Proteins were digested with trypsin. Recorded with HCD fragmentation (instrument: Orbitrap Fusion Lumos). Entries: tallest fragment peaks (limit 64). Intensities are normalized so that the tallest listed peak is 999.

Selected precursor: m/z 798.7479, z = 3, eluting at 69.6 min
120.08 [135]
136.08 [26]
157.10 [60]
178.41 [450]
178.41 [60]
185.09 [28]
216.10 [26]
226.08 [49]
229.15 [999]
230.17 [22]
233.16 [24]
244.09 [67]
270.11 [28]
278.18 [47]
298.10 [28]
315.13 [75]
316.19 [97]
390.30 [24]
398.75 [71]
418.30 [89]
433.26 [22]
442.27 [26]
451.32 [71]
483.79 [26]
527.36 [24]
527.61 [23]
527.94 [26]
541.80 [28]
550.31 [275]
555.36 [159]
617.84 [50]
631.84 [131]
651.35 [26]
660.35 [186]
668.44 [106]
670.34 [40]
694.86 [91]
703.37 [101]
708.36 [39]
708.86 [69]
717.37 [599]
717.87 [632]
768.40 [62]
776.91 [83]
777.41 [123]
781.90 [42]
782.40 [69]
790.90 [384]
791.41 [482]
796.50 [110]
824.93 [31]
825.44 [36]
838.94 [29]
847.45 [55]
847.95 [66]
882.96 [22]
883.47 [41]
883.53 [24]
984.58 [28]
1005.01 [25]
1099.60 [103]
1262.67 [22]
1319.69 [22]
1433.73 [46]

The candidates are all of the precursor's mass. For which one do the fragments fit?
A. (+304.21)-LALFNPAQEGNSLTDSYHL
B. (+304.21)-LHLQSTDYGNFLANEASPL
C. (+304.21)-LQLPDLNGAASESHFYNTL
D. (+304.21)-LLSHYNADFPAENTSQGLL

Selected: B, (+304.21)-LHLQSTDYGNFLANEASPL. The counts of b and y ions that match are 1 for A, 22 for B, 1 for C and 1 for D.

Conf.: firm, 99%
Fragment assignments:
120.08,immonium F
136.08,immonium Y
157.10,internal-SP-CO
185.09,internal-SP
216.10,internal-QS
226.08,internal-NE-H2O
229.15,y2
244.09,internal-NE
278.18,b2++
315.13,internal-ANE
316.19,y3
390.30,a1
398.75,b4++
418.30,b1
433.26,b5-H2O++
442.27,b5++
483.79,b6-H2O++
527.36,a2
550.31,b7++
555.36,b2
631.84,b8++
651.35,b9-H2O++
660.35,b9++
668.44,b3
708.36,b10-H2O++
708.86,b10-NH3++
717.37,b10++
717.87,b10++ iso1
781.90,b11-H2O++
782.40,b11-NH3++
790.90,b11++
791.41,b11++ iso1
796.50,b4
838.94,b12-NH3++
847.45,b12++
847.95,b12++ iso1
882.96,b13++
883.47,b13++ iso1
883.53,b5
984.58,b6
1099.60,b7
1262.67,b8
1319.69,b9
1433.73,b10